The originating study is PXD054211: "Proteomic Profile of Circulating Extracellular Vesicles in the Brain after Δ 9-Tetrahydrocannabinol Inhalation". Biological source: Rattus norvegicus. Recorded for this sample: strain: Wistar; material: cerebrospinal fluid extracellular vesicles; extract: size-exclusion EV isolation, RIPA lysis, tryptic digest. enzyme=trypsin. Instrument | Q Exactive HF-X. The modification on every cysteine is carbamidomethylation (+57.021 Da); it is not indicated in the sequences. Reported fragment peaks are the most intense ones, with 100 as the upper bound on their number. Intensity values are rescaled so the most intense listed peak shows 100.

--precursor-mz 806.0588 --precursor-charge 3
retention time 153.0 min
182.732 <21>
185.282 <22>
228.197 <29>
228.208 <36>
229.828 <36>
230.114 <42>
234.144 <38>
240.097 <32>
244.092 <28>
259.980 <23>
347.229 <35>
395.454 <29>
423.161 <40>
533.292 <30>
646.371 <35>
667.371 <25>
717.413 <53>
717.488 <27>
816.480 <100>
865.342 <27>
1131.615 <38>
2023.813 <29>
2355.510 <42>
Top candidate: QQNSYGGFSSTQDTVVALDALSK, 90%
Chemical formula: C103H162N28O39
Calculated mass: 2415.1554 Da
Precursor mass error: -0.3 ppm
Intensity explained: 56%
Cleavages seen: 7 of 22
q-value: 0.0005
Measured neutral mass: 2415.155 Da
Order taken from the database: Q1-Q12, D13-V15, D19-A20, S22-K23
Peak identities: 234.144: y2 +SK, 347.229: y3 +L, 533.292: y5 +DA, 646.371: y6 +L, 717.413: y7 +A, 816.480: y8 +V, 1131.615: y11 +DTV, 240.097: b2-17, 865.342: b8-17, 230.114: int TQ, 244.092: int QD